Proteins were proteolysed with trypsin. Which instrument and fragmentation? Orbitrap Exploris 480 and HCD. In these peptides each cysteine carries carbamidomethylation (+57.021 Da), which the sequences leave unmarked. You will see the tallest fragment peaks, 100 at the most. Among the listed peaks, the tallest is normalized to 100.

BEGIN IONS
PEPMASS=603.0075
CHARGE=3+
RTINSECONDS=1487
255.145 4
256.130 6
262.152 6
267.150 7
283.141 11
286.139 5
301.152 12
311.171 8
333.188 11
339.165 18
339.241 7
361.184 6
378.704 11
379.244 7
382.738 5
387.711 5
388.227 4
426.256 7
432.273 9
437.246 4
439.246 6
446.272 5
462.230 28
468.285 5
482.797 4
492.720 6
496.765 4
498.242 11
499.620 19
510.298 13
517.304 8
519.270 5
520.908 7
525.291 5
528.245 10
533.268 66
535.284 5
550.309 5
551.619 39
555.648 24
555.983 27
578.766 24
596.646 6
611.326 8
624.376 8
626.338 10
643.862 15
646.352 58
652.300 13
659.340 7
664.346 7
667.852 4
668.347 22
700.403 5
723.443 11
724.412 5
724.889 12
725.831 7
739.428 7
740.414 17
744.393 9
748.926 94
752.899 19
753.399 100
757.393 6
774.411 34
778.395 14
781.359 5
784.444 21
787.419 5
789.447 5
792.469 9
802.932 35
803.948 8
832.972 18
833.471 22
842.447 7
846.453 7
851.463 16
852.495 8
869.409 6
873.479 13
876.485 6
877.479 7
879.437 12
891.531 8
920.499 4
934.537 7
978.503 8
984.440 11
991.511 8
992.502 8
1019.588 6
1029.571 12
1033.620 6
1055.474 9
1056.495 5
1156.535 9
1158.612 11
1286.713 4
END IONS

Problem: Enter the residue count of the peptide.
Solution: Peptide length = 18 residues.

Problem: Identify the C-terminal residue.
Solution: Arginine, i.e. R.

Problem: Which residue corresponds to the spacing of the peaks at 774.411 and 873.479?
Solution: Gap: 99.068 | Match: valine (V) | Residue mass: 99.068

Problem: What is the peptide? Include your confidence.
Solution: AAPAPLKEGVVQLAEASR, 99%

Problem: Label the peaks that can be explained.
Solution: y2 at 262.152 | int(EGV) at 286.139 | b4 at 311.171 | y3 at 333.188 | int(PLK) at 339.241 | y7-H2O^2 at 378.704 | y7^2 at 387.711 | y8^2 at 437.246 | y4 at 462.230 | int(PLKE) at 468.285 | b11^2 at 517.304 | y5 at 533.268 | y16^3 at 555.648 | y16^3 isotope at 555.983 | int(PLKEGV) at 624.376 | y12^2 at 643.862 | y6 at 646.352 | y13^2 at 700.403 | y14-NH3^2 at 740.414 | y14^2 at 748.926 | y7-NH3 at 757.393 | y7 at 774.411 | y15^2 at 784.444 | y16^2 at 832.972 | y16^2 isotope at 833.471 | y8 at 873.479 | b10 at 934.537 | y10 at 1029.571 | y11 at 1158.612 | y12 at 1286.713
Looks chimeric with: NSVGLETLDHLTHNVR, charge 3, m/z 602.31; its peaks: b3 at 301.152 | y4 at 525.291 | y5 at 626.338 | y7 at 876.485 | y8 at 991.511